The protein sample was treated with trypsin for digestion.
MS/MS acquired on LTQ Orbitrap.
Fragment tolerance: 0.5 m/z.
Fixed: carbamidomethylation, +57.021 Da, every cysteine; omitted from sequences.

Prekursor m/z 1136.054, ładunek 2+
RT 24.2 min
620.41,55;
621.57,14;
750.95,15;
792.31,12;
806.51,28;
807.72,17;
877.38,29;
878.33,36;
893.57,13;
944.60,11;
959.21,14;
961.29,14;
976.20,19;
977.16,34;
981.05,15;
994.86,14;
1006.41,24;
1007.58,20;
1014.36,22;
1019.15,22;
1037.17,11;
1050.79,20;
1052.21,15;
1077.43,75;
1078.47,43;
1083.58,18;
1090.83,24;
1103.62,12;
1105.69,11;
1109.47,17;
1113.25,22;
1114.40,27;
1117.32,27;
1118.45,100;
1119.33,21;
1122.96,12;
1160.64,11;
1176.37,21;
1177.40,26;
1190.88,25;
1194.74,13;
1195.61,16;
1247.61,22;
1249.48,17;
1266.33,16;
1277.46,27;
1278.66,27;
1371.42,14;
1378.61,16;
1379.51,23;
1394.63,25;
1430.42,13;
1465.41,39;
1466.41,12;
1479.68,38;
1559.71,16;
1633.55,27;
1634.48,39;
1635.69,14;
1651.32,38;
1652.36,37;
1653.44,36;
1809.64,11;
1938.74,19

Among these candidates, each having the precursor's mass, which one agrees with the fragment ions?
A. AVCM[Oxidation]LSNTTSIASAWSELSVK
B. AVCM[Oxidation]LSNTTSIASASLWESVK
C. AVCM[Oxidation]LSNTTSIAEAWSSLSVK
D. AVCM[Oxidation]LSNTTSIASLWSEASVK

Answer: C (AVCM[Oxidation]LSNTTSIAEAWSSLSVK).

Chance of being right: 0.99
Labelled peaks: {"620.41": "y6", "621.57": "y6 isotope", "792.31": "b7", "806.51": "y7", "877.38": "y8", "976.20": "b9-H2O", "1006.41": "y9", "1077.43": "y10", "1078.47": "y10 isotope", "1176.37": "b11-H2O", "1177.40": "b11-NH3", "1247.61": "b12-H2O", "1277.46": "y12", "1378.61": "y13", "1394.63": "b13", "1465.41": "b14", "1466.41": "b14 isotope", "1479.68": "y14", "1633.55": "b15-H2O", "1938.74": "b18"}